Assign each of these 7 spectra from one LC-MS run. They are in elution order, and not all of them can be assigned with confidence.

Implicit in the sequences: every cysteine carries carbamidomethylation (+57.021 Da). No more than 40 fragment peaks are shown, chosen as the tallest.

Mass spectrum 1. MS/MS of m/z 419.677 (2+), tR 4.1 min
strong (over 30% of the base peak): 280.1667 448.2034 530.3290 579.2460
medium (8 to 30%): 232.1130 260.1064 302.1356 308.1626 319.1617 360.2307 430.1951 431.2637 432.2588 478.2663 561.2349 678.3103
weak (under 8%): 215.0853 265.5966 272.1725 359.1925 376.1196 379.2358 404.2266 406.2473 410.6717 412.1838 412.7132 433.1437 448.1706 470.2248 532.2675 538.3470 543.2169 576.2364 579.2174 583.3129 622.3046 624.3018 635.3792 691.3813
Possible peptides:
1. CVMEDGK (medium, 80%)
Matched peaks:
mz,ion
579.2460,y(5)
448.2034,y(4)
232.1130,a(2)
430.1951,y(4)-H2O
678.3103,y(6)
260.1064,b(2)
561.2349,y(5)-H2O
319.1617,y(3)
302.1356,y(3)-NH3
376.1196,internal MED
410.6717,parent-H2O++

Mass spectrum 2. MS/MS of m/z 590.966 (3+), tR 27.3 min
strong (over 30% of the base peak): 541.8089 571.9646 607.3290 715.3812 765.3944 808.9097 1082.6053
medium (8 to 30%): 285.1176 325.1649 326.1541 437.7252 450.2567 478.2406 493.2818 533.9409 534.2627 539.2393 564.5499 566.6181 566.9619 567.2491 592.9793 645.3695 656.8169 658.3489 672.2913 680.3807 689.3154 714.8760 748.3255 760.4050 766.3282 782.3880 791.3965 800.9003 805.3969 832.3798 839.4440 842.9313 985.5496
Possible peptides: not identified

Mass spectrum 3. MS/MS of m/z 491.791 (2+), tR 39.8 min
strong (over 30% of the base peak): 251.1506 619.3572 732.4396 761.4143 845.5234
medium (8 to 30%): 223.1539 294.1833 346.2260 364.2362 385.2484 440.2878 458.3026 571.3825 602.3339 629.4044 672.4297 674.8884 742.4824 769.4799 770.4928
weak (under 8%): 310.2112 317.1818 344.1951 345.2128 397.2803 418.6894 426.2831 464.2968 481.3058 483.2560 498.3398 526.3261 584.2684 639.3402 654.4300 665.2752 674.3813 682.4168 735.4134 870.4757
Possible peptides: no peptide assigned

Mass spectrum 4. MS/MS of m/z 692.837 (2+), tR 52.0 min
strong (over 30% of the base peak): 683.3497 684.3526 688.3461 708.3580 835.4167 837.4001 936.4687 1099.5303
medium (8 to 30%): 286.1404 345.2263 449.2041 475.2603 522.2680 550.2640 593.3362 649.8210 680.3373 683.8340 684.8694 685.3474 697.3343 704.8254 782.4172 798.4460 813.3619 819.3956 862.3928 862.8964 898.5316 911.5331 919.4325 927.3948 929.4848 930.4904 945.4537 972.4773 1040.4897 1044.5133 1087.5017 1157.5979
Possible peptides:
1. SPIDHFPMDGIR (fairly high, 90%)
Matched intensity: 20%; Order not fixed by the main ion series: S1-I3, P7-D9, G10-R12
Matched peaks:
mz,ion
688.3461,y(6)
835.4167,y(7)
697.3343,b(6)
345.2263,y(3)
972.4773,y(8)
683.8340,parent-H2O++
1087.5017,y(9)
522.2680,a(5)
550.2640,b(5)

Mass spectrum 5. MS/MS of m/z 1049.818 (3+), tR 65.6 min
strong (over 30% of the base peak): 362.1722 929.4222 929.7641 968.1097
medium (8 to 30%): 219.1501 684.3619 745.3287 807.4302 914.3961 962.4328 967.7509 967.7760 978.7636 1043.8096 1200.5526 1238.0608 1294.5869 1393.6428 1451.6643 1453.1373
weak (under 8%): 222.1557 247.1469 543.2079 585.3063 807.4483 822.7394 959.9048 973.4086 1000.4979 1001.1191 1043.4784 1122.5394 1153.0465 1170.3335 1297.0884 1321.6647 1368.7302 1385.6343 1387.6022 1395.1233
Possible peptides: unassigned

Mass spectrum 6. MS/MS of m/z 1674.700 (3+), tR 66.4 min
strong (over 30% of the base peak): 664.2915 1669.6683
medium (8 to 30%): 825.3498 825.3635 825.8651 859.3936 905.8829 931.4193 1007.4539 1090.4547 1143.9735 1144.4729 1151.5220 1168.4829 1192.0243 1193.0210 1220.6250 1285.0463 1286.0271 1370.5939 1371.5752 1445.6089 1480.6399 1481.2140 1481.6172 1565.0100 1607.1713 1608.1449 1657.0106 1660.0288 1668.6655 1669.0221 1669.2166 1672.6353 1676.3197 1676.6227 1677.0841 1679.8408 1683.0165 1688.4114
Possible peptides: no peptide assigned

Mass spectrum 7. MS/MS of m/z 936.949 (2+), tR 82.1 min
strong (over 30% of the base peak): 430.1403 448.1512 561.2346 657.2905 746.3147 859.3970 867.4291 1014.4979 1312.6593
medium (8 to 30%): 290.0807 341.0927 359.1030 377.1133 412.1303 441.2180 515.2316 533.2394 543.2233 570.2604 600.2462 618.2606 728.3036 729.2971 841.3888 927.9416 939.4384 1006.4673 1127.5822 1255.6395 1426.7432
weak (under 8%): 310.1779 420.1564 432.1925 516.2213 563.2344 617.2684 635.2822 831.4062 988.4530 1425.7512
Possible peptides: none found

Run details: Taxon: Adineta vaga. Conditions of this sample: material: whole animal soluble protein extract. Protein digestion was performed with trypsin. Instrument | timsTOF Pro.